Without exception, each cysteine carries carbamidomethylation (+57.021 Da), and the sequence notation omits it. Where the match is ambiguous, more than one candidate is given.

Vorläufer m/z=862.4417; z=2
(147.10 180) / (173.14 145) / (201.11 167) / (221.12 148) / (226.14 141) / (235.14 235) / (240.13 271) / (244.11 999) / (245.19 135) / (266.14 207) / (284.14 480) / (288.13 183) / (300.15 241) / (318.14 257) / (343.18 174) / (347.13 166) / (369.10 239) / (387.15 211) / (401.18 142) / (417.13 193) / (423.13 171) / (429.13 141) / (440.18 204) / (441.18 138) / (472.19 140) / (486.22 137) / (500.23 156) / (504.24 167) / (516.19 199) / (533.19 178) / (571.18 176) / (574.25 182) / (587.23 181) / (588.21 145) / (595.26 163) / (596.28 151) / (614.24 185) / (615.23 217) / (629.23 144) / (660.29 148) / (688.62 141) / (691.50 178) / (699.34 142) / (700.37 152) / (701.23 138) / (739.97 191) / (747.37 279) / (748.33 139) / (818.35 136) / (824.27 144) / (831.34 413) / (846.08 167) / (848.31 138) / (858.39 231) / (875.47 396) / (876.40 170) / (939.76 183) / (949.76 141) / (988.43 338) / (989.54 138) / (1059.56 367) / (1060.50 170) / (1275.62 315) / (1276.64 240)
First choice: LSTFSEAIQSSTEVPK - 99%
Modified residues: none | Chemical formula: C75H122N18O28 | Source protein: ABC transporter related (Tery_0331, Q119L9) | Taxon: Trichodesmium erythraeum | Observed mass: 1722.869 Da
Peak assignments: 147.10 [y1], 244.11 [y2], 343.18 [y3], 472.19 [y4], 660.29 [y6], 747.37 [y7], 875.47 [y8], 988.43 [y9], 1059.56 [y10], 1275.62 [y12], 201.11 [b2], 226.14 [y2-H2O], 858.39 [y8-NH3], 284.14 [b3-H2O], 831.34 [b8-H2O], 173.14 [a2], 748.33 [y7 M+1], 876.40 [y8 M+1], 989.54 [y9 M+1], 1060.50 [y10 M+1], 1276.64 [y12 M+1]

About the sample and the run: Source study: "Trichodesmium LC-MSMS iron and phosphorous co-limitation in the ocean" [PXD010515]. Species of origin: Trichodesmium erythraeum IMS101. Proteins were subjected to digestion with trypsin. Note that the instrument was Orbitrap Fusion. Fragment masses are of low resolution, good to about 0.5 m/z.